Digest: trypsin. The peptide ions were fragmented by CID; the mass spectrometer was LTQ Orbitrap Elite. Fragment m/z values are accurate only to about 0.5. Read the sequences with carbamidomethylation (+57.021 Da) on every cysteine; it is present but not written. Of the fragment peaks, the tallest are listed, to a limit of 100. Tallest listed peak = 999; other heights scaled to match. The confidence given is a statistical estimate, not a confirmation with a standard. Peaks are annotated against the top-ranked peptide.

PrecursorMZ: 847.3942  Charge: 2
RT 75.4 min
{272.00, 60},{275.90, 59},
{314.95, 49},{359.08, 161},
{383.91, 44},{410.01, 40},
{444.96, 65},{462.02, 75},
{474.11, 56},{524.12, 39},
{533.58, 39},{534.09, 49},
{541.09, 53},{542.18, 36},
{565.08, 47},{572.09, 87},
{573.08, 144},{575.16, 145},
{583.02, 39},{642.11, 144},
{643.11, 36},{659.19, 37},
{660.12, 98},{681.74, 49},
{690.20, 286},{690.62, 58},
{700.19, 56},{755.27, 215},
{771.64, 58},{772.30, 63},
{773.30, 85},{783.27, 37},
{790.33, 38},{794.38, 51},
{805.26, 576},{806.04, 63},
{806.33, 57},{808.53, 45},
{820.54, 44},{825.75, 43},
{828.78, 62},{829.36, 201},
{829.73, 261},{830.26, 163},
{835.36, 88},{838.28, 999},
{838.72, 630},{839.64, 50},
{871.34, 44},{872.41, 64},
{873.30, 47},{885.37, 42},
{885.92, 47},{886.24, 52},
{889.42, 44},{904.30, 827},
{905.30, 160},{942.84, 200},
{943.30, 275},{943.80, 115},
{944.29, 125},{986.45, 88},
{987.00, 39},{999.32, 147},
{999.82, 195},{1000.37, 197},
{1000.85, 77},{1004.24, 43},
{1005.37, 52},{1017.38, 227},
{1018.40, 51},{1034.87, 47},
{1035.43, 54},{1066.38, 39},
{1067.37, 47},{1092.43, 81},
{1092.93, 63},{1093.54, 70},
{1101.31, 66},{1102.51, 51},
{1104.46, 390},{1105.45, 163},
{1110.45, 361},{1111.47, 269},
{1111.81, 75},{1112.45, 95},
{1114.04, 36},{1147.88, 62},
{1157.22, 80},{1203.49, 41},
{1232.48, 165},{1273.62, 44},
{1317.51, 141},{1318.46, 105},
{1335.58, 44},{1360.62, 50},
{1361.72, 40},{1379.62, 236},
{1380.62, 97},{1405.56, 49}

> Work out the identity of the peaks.
272.00 is y2 | 359.08 is y3 | 462.02 is b3 | 474.11 is y4 | 572.09 is b4-18 | 573.08 is b4-17 | 575.16 is y5 | 659.19 is b5-18 | 660.12 is b5-17 | 690.20 is y6 | 772.30 is b6-18 | 773.30 is b6-17 | 783.27 is y13^2 | 790.33 is b6 | 805.26 is y7 | 838.28 is prec-18^2 | 871.34 is b7-18 | 872.41 is b7-17 | 886.24 is y8-18 | 889.42 is b7 | 904.30 is y8 | 905.30 is y8 isotope | 986.45 is b8-18 | 999.32 is y9-18 | 1000.37 is y9-17 | 1017.38 is y9 | 1018.40 is y9 isotope | 1101.31 is b9-18 | 1104.46 is y10 | 1105.45 is y10 isotope | 1203.49 is b10-17 | 1232.48 is y11 | 1317.51 is b11-18 | 1335.58 is b11 | 1379.62 is y12 | 1380.62 is y12 isotope | 1405.56 is b12-17

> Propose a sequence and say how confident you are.
QWFQSIVDDTDSPR
Certainty: 99%
Other contenders: none

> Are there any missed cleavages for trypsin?
The peptide contains none.

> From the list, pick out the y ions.
y2, y3, y4, y5, y6, y7, y8, y9, y10, y11, y12 and y13.

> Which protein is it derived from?
Ancillary SecYEG translocon subunit (B5P46_16705, A0A4Q1TX94, Rhizobium leguminosarum), residues 190 to 203; number of other genes with the same peptide: 14.